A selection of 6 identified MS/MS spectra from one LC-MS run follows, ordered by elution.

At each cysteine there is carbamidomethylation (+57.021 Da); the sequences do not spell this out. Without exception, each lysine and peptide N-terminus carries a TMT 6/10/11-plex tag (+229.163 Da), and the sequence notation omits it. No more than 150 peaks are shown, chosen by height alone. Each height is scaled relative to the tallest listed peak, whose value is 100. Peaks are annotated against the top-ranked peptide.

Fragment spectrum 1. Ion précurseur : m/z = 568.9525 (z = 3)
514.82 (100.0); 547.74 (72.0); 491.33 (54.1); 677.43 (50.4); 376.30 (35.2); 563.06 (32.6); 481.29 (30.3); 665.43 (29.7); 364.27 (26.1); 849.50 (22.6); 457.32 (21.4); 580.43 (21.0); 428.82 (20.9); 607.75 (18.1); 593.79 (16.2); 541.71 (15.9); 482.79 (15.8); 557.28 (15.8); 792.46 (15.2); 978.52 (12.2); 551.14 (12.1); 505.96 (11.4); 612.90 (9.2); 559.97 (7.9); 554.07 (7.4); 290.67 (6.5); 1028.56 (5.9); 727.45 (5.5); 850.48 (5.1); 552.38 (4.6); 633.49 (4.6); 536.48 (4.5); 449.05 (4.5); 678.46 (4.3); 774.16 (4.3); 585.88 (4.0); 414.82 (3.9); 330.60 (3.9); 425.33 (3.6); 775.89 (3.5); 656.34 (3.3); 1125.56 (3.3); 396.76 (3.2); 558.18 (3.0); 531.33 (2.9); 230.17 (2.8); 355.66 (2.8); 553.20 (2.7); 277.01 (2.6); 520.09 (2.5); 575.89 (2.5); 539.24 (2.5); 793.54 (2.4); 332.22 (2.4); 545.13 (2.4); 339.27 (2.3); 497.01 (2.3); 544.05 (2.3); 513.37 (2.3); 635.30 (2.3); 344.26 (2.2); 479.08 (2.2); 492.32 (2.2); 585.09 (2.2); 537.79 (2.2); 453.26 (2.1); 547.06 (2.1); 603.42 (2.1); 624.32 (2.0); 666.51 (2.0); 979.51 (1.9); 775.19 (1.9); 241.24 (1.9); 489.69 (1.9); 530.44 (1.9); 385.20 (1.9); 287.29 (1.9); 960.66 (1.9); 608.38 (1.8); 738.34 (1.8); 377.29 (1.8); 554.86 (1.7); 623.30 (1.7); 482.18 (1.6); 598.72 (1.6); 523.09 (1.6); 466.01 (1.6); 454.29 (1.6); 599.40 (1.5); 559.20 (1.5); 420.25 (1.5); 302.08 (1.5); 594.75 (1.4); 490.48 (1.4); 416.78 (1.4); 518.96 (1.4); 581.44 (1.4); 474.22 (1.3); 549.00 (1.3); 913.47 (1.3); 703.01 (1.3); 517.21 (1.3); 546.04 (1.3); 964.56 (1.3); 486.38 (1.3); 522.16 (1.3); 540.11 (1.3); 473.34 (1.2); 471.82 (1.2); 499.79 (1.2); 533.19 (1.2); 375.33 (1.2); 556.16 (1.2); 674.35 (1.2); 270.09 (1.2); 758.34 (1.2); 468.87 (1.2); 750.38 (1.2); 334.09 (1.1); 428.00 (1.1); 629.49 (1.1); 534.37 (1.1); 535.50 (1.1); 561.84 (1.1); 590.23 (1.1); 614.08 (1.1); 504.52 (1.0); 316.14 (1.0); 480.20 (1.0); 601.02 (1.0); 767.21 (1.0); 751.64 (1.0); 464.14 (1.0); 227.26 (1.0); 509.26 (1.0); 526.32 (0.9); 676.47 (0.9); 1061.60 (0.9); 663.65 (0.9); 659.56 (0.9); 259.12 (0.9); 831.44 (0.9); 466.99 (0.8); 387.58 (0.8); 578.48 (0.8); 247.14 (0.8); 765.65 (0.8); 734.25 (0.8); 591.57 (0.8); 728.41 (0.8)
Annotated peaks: 376.30: y1 | 491.33: y2 | 677.43: y3 | 339.27: y3(2+) | 792.46: y4 | 396.76: y4(2+) | 849.50: y5 | 425.33: y5(2+) | 978.52: y6 | 1125.56: y7 | 612.90: y8(2+) | 344.26: b1 | 481.29: b2 | 580.43: b3 | 290.67: b3(2+) | 727.45: b4 | 364.27: b4(2+) | 428.82: b5(2+) | 457.32: b6(2+) | 1028.56: b7 | 514.82: b7(2+) | 607.75: b8(2+) | 665.43: b9(2+) | 505.96: b7-H2O(2+) | 453.26: a2 | 377.29: y1 isotope | 482.18: b2 isotope | 492.32: y2 isotope | 581.44: b3 isotope | 678.46: y3 isotope | 728.41: b4 isotope | 793.54: y4 isotope | 850.48: y5 isotope | 979.51: y6 isotope
Shortlist:
1. NHVM[Oxidation]EGDWDK (99%)
Bonds covered: 9 of 9; Species: Homo sapiens; Order taken from the database: none

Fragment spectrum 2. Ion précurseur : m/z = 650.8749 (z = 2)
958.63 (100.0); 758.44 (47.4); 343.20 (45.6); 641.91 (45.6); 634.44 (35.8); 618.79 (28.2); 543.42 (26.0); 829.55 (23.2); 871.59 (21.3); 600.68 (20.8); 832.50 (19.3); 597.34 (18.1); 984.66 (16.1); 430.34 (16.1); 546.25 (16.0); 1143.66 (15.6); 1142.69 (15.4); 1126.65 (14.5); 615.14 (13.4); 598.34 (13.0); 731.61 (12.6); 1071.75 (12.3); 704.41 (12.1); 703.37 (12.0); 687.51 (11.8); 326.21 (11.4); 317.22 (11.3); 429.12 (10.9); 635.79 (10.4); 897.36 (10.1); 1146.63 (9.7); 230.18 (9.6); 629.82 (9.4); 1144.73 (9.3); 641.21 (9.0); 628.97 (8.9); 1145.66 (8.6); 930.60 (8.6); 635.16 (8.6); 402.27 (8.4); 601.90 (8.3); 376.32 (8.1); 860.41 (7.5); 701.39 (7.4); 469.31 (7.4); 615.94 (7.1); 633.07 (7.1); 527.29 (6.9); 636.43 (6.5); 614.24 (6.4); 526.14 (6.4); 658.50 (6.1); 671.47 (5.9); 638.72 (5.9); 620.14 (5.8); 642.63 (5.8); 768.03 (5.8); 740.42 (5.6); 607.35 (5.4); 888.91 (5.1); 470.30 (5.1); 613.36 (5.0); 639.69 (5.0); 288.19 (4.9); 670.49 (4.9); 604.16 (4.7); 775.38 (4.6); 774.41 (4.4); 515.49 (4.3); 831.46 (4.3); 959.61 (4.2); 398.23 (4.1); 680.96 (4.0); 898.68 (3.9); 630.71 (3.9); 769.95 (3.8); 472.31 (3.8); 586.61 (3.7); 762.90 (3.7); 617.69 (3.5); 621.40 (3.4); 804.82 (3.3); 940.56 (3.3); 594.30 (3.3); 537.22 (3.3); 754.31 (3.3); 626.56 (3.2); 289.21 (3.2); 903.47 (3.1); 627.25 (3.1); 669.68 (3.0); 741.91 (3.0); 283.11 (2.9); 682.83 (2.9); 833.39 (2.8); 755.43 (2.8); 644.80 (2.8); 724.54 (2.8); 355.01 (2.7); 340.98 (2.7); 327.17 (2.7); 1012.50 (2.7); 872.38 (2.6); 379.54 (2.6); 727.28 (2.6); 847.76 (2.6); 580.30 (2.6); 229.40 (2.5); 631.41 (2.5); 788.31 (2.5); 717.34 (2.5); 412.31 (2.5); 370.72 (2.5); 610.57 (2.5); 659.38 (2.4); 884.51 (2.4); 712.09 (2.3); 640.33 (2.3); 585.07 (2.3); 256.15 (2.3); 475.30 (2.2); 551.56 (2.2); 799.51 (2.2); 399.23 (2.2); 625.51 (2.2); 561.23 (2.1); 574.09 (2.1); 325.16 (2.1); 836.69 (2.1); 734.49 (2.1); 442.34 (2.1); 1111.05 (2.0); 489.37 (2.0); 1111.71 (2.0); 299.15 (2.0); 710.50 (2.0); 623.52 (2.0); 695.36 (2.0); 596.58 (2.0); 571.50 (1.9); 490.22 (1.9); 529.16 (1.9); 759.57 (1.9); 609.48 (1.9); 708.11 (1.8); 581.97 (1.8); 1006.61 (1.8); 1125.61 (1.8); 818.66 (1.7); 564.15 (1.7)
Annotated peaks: 343.20: y3 | 472.31: y4 | 701.39: y7 | 758.44: y8 | 871.59: y9 | 984.66: y10 | 317.22: b1 | 430.34: b2 | 687.51: b5 | 829.55: b7 | 958.63: b8 | 1126.65: b10 | 326.21: y3-NH3 | 597.34: y6-NH3 | 412.31: b2-H2O | 940.56: b8-H2O | 402.27: a2 | 515.49: a3 | 930.60: a8 | 543.42: b3 or y5 | 641.91: prec-H2O(2+) | 759.57: y8 isotope | 959.61: b8 isotope
Shortlist:
1. SLLGSAAEPAR (99%)
Bonds covered: 8 of 10; Species: Homo sapiens; Order taken from the database: P9-A10

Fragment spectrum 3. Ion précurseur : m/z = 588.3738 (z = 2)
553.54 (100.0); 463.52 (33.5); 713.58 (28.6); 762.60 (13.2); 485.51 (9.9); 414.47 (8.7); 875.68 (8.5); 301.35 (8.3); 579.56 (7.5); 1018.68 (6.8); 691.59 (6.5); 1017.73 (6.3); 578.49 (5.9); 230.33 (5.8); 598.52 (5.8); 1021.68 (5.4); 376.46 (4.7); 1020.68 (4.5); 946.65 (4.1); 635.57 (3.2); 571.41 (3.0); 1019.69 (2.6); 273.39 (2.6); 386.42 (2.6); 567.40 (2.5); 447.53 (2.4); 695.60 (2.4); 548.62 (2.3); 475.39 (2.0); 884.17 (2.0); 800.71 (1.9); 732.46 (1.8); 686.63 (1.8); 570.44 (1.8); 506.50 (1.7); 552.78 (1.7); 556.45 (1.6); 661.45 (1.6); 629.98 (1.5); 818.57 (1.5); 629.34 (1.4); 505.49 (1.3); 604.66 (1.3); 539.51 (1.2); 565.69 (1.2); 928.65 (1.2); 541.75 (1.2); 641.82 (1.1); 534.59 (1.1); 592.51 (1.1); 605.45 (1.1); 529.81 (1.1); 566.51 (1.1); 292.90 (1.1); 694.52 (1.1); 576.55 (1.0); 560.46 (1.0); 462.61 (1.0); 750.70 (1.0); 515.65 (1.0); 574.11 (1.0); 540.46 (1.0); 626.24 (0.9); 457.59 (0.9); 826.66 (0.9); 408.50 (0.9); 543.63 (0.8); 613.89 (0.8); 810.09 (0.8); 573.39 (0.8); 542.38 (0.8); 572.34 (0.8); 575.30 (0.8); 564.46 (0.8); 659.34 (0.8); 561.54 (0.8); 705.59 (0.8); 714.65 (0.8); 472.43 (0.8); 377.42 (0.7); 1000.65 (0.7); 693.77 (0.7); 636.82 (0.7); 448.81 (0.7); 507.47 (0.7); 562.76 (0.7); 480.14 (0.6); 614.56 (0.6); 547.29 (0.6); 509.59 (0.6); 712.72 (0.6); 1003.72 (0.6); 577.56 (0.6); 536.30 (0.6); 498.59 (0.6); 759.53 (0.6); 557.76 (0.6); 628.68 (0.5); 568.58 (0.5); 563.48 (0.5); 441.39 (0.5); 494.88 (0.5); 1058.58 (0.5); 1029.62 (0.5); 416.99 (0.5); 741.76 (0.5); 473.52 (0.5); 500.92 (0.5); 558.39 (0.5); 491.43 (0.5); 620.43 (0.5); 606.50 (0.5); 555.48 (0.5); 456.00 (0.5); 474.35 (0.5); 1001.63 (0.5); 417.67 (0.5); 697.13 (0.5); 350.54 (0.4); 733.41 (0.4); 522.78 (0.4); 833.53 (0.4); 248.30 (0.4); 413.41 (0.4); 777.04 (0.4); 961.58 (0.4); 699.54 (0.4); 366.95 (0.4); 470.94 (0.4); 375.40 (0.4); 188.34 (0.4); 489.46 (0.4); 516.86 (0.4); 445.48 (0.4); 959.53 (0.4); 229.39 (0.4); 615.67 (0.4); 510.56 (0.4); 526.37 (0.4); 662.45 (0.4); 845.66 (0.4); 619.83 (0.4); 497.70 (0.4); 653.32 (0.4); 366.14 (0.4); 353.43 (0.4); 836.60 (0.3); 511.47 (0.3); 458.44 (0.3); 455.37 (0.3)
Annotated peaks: 376.46: y1 | 463.52: y2 | 578.49: y3 | 691.59: y4 | 762.60: y5 | 875.68: y6 | 301.35: b1 | 414.47: b2 | 485.51: b3 | 598.52: b4 | 713.58: b5 | 695.60: b5-H2O | 273.39: a1 | 386.42: a2 | 579.56: prec-H2O(2+) | 377.42: y1 isotope | 714.65: b5 isotope
Shortlist:
1. AIAIDSK (99%)
Bonds covered: 6 of 6; Species: Homo sapiens; Order taken from the database: none

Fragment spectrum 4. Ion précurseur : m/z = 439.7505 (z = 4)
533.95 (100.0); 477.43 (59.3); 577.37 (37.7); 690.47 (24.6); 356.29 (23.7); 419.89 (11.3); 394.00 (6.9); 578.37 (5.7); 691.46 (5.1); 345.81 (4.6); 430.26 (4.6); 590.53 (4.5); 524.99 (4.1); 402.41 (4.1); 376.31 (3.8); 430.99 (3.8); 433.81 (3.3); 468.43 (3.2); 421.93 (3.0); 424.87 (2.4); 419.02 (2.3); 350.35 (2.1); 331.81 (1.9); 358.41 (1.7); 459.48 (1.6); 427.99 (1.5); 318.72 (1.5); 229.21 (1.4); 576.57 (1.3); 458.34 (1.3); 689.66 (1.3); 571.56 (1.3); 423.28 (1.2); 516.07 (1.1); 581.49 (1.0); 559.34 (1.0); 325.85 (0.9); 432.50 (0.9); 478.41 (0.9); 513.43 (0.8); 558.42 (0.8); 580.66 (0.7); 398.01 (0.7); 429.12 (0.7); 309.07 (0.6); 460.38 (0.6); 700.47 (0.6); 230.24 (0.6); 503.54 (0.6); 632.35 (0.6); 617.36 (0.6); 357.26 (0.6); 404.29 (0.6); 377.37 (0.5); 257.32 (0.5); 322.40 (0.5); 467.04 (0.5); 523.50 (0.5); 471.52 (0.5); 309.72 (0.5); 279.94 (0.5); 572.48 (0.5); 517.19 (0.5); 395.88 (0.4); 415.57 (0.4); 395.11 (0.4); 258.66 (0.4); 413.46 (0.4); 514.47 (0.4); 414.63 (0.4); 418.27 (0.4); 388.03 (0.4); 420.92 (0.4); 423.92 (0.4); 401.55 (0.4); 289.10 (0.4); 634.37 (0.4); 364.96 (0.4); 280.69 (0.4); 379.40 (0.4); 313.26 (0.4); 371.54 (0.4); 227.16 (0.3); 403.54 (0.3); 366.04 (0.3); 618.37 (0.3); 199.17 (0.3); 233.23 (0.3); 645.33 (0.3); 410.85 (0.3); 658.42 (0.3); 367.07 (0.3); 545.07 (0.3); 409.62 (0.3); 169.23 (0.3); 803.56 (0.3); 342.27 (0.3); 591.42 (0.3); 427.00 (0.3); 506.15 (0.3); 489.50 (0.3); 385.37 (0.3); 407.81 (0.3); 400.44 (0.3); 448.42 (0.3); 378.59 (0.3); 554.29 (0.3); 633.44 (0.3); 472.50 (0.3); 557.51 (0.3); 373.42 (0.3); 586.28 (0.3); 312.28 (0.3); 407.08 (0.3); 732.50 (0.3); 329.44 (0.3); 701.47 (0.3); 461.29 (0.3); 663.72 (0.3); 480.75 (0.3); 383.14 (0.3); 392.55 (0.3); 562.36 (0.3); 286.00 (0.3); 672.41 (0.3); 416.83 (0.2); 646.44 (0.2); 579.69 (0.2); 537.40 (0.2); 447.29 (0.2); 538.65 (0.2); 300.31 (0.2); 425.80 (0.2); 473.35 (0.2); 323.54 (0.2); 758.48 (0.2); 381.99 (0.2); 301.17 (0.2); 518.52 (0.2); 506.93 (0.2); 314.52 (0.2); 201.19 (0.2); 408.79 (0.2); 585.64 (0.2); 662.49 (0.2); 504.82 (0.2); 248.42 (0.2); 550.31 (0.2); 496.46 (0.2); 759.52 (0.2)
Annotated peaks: 419.89: y5(2+) | 477.43: y6(2+) | 533.95: y7(2+) | 356.29: y7(3+) | 590.53: y8(2+) | 430.26: b2 | 577.37: b3 | 690.47: b4 | 468.43: y6-H2O(2+) | 524.99: y7-H2O(2+) | 578.37: b3 isotope | 691.46: b4 isotope
Shortlist:
1. AEFILDSTHHK (99%)
Bonds covered: 5 of 10; Species: Homo sapiens; Order taken from the database: A1-E2, S7-K11

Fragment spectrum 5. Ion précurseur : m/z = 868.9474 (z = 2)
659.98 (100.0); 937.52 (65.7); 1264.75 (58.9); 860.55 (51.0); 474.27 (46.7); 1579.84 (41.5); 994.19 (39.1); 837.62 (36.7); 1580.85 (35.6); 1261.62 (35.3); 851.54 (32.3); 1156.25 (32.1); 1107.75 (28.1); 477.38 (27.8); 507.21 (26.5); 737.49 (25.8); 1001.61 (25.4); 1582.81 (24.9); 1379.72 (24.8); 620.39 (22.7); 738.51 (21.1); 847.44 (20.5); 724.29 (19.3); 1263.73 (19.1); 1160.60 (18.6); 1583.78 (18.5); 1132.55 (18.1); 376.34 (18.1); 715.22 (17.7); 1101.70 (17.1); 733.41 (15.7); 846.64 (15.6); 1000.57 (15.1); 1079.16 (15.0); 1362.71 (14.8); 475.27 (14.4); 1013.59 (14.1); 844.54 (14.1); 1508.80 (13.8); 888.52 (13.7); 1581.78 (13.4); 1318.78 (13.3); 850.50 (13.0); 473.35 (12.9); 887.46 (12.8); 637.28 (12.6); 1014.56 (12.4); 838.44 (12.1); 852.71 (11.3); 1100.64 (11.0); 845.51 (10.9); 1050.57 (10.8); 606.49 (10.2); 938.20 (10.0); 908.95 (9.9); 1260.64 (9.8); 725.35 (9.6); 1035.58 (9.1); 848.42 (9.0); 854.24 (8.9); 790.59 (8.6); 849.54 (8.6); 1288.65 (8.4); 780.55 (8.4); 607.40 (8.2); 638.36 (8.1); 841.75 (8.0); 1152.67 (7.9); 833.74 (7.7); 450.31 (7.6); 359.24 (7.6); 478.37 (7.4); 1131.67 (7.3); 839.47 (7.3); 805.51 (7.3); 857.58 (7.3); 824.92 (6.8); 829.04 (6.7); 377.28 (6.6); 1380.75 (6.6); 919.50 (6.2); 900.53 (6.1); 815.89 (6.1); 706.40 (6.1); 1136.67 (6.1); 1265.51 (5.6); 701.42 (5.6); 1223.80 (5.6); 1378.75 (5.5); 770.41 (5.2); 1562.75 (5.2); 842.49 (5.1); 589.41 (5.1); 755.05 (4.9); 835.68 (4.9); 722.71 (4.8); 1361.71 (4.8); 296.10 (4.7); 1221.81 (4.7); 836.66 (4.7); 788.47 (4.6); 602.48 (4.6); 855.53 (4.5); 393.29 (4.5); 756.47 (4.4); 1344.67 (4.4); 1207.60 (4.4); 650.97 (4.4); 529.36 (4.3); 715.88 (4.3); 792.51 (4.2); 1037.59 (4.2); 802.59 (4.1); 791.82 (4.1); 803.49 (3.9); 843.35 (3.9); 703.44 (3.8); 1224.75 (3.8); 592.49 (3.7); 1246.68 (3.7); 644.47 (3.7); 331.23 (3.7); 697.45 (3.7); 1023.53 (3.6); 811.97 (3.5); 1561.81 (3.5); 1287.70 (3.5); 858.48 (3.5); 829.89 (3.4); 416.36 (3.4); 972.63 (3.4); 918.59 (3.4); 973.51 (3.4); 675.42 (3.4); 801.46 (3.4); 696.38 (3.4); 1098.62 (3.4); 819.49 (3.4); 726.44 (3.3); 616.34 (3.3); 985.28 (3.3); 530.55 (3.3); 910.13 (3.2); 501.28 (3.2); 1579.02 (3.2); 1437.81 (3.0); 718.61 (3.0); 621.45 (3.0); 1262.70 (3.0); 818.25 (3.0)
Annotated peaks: 376.34: y1 | 477.38: y2 | 606.49: y3 | 737.49: y4 | 850.50: y5 | 1013.59: y6 | 1100.64: y7 | 1263.73: y8 | 1378.75: y9 | 359.24: b1 | 474.27: b2 | 637.28: b3 | 724.29: b4 | 887.46: b5 | 1000.57: b6 | 1131.67: b7 | 1260.64: b8 | 589.41: y3-NH3 | 1246.68: y8-NH3 | 706.40: b4-H2O | 331.23: a1 | 696.38: a4 | 377.28: y1 isotope | 475.27: b2 isotope | 478.37: y2 isotope | 725.35: b4 isotope
Shortlist:
1. EDYSYIMETK (99%)
Bonds covered: 9 of 9; Species: Homo sapiens; Order taken from the database: none

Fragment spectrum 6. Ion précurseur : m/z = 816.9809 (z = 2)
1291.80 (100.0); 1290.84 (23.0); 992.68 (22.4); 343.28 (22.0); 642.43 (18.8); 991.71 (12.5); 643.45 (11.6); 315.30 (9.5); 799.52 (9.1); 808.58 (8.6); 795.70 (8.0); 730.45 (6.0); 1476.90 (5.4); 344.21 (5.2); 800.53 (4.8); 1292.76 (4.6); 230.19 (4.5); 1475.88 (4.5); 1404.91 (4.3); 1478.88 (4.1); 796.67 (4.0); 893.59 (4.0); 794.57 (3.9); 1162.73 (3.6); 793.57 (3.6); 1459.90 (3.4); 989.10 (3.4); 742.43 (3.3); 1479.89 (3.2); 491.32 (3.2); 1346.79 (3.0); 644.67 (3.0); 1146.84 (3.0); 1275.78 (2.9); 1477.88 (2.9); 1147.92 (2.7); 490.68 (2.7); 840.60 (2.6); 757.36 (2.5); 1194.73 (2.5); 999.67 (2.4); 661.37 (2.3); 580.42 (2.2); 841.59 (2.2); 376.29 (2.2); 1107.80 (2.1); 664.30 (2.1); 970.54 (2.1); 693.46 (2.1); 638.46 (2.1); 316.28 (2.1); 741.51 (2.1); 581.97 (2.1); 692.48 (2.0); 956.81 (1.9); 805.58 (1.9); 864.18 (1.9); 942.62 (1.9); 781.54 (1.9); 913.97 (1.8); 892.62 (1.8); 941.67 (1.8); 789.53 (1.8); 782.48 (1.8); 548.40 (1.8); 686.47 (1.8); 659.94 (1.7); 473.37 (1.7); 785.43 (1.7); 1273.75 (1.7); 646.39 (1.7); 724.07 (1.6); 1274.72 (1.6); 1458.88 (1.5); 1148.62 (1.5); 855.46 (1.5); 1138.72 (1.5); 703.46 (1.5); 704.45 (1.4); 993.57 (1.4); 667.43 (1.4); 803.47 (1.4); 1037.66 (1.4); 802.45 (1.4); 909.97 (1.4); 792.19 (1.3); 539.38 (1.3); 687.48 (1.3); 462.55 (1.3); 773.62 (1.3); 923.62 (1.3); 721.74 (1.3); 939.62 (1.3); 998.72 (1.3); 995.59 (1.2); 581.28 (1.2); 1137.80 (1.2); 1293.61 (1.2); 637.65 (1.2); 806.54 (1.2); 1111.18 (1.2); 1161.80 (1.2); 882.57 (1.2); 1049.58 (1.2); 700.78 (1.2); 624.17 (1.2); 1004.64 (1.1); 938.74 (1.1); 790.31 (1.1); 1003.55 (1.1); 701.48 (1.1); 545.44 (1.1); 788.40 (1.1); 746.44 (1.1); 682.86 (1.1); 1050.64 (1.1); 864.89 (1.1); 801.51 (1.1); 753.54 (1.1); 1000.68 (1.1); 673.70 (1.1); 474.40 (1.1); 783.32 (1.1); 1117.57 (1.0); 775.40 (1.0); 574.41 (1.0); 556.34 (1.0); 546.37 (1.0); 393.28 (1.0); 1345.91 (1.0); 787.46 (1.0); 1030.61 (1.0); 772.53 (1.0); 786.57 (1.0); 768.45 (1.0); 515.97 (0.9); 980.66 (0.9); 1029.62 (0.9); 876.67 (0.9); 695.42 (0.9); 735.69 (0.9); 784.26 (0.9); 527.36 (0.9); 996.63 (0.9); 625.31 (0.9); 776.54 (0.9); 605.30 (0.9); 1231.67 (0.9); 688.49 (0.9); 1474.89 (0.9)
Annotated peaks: 692.48: y6 | 793.57: y7 | 991.71: y9 | 1290.84: y12 | 343.28: b1 | 642.43: b4 | 741.51: b5 | 840.60: b6 | 315.30: a1
Shortlist:
1. LPSDVVTGYLALR (99%)
Bonds covered: 5 of 12; Species: Homo sapiens; Order taken from the database: P2-D4, G8-R13

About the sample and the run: The sample was obtained from Homo sapiens. Experimental condition: run type: fraction series; strain: Jurkat; material: cells; health: T-cell acute lymphoblastic leukemia cell line; time: 4 hours; tmt channels: vehicle (DMSO) x3, ALV1 1 µM, ALV2 1 µM; fraction: 15. Digestion of the proteins employed trypsin. Instrument = Orbitrap Fusion Lumos; fragmentation = CID. Fragments were measured at unit resolution, so match them within 0.5 m/z.